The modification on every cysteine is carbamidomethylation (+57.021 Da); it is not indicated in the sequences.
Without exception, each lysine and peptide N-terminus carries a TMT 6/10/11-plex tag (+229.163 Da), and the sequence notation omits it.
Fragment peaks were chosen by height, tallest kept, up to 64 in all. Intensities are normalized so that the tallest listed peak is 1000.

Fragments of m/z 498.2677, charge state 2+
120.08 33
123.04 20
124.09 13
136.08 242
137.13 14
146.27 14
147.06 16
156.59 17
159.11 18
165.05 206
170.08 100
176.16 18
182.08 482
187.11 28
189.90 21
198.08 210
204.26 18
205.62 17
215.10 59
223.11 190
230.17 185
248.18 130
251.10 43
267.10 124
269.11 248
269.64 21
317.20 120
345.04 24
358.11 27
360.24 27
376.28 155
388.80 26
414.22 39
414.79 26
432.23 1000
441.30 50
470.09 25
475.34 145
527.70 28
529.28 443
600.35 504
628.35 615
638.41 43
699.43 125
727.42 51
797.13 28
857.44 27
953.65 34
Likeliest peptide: SDPVVSY (confident, 99%)
PTMs: only the fixed ones | Formula: C42[13C]4H71N8[15N]O15 | Precursor mass error: +3.4 ppm | Matched intensity: 68% | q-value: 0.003 | From protein: Elongation factor 2 (EEF2, P13639) | Position in protein: 573-579 | Neutral mass: 994.521 Da | Termini: one end was not made by the enzyme | Order taken from the database: none
Explained peaks: 432.23 = b2; 628.35 = b4; 600.35 = a4; 182.08 = y1; 529.28 = b3; 269.11 = y2; 136.08 = imm. Y; 230.17 = intact tag; 699.43 = a5; 317.20 = b1; 727.42 = b5; 251.10 = y2-H2O; 414.22 = b2-H2O; 187.11 = internal VS; 159.11 = internal VS-CO

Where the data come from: The sample was prepared from Homo sapiens. Enzyme used for proteolysis: trypsin. MS2 spectra: HCD, acquired on Q Exactive.